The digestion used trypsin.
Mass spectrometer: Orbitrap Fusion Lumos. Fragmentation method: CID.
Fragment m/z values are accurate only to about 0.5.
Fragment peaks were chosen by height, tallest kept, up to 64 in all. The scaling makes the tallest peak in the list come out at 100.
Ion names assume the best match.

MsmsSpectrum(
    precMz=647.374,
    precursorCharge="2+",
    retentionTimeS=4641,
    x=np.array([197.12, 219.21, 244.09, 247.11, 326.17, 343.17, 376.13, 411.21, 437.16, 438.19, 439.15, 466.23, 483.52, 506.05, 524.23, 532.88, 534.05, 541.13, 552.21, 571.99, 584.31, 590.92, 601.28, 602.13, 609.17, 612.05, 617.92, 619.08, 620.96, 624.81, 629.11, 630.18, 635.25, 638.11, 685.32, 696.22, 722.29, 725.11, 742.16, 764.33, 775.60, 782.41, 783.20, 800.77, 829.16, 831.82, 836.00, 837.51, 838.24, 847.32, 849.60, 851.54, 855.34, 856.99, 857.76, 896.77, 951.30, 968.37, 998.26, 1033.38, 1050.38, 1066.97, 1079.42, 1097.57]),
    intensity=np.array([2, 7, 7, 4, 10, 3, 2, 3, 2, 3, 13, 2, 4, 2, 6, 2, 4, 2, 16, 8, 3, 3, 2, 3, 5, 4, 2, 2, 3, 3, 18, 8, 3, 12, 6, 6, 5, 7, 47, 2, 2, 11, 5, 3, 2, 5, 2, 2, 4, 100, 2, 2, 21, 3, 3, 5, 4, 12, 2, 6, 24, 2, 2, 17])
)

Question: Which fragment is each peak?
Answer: 197.12 (b2) | 244.09 (y2) | 326.17 (b3) | 411.21 (a4) | 439.15 (b4) | 524.23 (a5) | 534.05 (b5-H2O) | 552.21 (b5) | 571.99 (y5) | 609.17 (b6) | 638.11 (parent-H2O 2+) | 685.32 (y6) | 722.29 (b7) | 742.16 (y7) | 838.24 (y8-NH3) | 855.34 (y8) | 968.37 (y9) | 1033.38 (b10-NH3) | 1050.38 (b10) | 1079.42 (y10-H2O) | 1097.57 (y10)

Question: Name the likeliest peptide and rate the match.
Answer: PVEILGLNDVPK, 99%

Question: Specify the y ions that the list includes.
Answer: y2, y5, y6, y7, y8, y9 and y10.

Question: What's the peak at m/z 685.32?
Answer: The annotation at m/z 685.32 is y6, which stands for the last 6 residues (LNDVPK), charge 1+.

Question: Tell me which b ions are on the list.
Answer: b2, b3, b4, b5, b6, b7 and b10.